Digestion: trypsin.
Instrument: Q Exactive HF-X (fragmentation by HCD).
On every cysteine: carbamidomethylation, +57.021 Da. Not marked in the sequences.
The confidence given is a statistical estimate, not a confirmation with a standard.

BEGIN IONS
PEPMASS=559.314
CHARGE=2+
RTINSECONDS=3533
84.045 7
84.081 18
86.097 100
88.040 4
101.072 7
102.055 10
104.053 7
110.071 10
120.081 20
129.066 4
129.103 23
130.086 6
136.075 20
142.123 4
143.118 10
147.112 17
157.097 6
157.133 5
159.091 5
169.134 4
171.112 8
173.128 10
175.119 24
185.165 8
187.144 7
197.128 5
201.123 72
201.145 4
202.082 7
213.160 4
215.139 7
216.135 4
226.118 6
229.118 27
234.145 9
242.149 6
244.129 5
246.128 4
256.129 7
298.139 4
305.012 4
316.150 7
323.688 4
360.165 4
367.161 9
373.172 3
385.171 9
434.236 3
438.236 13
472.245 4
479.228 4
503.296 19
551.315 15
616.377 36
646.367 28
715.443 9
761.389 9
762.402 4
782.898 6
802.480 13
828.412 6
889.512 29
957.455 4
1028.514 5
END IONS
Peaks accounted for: [(84.045, "imm(Q-NH3)"), (86.097, "imm(L/I)"), (88.040, "a1"), (101.072, "imm(Q)"), (175.119, "y1"), (185.165, "internal VI-CO"), (187.144, "internal IT-CO"), (197.128, "internal IT-H2O"), (201.123, "a2"), (213.160, "internal VI"), (215.139, "internal IT"), (229.118, "b2"), (298.139, "b3-H2O"), (316.150, "b3"), (385.171, "b4-H2O"), (503.296, "y4"), (616.377, "y5"), (715.443, "y6"), (802.480, "y7"), (889.512, "y8")]
Suggested sequence: DLSSVITVQR (0.99)
PTMs: none
Calculated monoisotopic mass: 1116.6139 Da
Bonds covered: 6 of 9
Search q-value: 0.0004
Observed mass: 1116.613 Da
Residues the ladder does not order: D1-L2, T7-Q9